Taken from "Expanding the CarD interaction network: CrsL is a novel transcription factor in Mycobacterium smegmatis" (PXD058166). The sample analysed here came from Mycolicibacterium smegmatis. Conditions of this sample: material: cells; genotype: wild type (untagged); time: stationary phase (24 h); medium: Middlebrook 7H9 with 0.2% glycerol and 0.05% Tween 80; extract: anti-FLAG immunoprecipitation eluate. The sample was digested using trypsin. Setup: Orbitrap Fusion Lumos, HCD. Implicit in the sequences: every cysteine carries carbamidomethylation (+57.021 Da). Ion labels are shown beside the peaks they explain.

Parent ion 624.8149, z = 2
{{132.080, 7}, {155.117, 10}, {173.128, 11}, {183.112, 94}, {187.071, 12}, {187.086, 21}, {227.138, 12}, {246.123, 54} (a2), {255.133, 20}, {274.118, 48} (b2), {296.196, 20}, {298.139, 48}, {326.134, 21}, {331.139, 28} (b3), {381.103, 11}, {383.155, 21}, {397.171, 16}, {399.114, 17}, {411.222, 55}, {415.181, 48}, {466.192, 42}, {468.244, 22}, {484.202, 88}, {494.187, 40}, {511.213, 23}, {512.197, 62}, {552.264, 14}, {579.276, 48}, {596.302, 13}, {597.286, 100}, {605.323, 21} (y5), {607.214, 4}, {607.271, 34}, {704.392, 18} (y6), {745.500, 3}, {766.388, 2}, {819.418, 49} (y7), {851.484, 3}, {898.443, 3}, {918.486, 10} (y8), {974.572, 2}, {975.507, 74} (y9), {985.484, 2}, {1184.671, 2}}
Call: SWGVDVTELSR, probability 99%
Chemical formula: C54H85N15O19; Monoisotopic mass: 1247.6146 Da; Bond coverage: 5 of 10; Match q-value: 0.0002; Neutral mass: 1247.615 Da; Residues whose order the peaks leave open: S1-W2, T7-R11